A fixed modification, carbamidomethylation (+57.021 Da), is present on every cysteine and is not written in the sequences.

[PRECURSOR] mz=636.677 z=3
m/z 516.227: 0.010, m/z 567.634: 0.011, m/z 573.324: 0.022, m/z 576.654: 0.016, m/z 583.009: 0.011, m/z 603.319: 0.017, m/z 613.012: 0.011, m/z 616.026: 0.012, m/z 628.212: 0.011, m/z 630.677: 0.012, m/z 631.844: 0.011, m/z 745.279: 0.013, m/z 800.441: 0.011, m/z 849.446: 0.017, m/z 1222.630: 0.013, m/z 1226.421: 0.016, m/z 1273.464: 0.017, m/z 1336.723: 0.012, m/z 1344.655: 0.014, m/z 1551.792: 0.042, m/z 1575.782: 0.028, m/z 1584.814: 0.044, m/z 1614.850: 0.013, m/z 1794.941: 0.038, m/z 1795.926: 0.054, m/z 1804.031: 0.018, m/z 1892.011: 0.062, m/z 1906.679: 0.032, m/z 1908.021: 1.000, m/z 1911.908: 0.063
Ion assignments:
- 573.324: y5
- 800.441: y7
- 1584.814: y13
- 849.446: y14++
- 1794.941: y15
- 1222.630: b10
- 1551.792: b13
- 630.677: p-H2O+++
- 1908.021: p
Interpretation: LPIGNHFDK[+86.0368]NITDIPK
Est. probability: 35%
Alternative assignments: n/a

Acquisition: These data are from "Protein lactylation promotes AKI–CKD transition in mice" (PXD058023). Sample: Mus musculus. Experimental condition: material: kidney. Proteins were cut into peptides with trypsin. The peptides were measured on timsTOF Pro. The software merged each recognised isotope cluster into one peak at charge 1.